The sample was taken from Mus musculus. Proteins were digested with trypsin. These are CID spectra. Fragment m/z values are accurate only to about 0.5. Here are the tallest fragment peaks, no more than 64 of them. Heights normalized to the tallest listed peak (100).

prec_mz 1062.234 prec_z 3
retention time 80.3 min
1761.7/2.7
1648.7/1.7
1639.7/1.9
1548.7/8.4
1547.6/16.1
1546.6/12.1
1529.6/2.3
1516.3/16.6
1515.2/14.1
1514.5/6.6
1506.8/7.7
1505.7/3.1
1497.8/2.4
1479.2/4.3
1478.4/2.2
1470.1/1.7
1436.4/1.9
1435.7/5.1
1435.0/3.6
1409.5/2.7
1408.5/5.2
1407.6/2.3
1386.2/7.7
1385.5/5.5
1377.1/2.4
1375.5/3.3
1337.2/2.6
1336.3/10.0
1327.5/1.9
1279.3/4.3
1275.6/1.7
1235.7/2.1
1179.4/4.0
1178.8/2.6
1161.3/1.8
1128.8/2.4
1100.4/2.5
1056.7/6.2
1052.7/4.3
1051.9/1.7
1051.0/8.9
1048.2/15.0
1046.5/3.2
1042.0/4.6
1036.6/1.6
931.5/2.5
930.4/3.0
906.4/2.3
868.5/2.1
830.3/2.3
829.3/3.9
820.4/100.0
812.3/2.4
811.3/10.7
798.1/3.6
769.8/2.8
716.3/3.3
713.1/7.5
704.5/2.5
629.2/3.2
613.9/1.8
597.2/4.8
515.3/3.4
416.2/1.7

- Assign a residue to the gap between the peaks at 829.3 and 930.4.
  With a residue mass of 101.0, threonine (T) matches the gap of 101.1.

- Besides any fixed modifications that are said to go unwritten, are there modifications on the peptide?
  Yes, as follows: a TMT 6/10/11-plex tag on the N-terminus.

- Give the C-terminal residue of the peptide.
  R (arginine).

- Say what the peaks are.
  820.4	y14^2
1546.6	b14
811.3	b6-18 or y14-17^2
597.2	y4-17
829.3	b6
1435.0	y27^2
515.3	b3
716.3	b5
1046.5	a9
629.2	b4
1505.7	b27^2
930.4	b7
1178.8	y22^2
1407.6	y12-17
830.3	b6 isotope
416.2	b2
1275.6	b11

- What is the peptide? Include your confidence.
  (tmt)-SVVNSITGSSNVGDTLPTGQLSNIPWRR
Chance of being right: 99%
Alternative assignments: n/a

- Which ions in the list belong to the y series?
  y14, y22 and y27.

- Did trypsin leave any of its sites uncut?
  The enzyme failed to cut after R27, giving a count of 1.

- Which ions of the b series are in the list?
  b2, b3, b4, b5, b6, b7, b11, b14 and b27.

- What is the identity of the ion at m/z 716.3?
  Peak at m/z 716.3, assigned b5: the first 5 residues (SVVNS), charge 1+.